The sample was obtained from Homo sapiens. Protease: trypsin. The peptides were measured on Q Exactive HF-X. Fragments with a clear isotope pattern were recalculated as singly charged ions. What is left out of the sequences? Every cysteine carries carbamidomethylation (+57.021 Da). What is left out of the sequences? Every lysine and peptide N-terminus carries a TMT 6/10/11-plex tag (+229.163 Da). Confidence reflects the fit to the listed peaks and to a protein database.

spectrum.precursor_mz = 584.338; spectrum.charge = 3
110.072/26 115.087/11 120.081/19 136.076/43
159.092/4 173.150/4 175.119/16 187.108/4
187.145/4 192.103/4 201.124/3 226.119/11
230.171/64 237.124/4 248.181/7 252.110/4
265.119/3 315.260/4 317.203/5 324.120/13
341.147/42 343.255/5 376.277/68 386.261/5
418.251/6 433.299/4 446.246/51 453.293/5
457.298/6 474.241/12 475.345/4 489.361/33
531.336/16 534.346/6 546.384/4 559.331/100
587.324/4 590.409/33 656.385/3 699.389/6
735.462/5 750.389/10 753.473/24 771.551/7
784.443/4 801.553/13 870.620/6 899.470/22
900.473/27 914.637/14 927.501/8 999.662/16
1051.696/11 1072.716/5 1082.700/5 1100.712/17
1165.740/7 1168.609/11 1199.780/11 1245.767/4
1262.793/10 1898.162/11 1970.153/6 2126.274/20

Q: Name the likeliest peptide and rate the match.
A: SELPQDVYTIK
Certainty: secure

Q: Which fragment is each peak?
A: [(136.076, "immonium Y"), (226.119, "internal-PQ"), (230.171, "intact tag"), (237.124, "internal-YT-CO"), (265.119, "internal-YT"), (317.203, "b1"), (341.147, "internal-PQD"), (376.277, "y1"), (418.251, "a2"), (446.246, "b2"), (489.361, "y2"), (531.336, "a3"), (559.331, "b3"), (590.409, "y3"), (656.385, "b4"), (735.462, "y4-H2O"), (753.473, "y4"), (784.443, "b5"), (899.470, "b6")]

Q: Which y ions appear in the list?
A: y1, y2, y3 and y4.

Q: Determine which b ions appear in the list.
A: b1, b2, b3, b4, b5 and b6.

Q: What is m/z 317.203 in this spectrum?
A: m/z 317.203 is labelled b1, which refers to the first residue (S), charge 1+.

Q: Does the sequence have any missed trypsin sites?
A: No site was missed.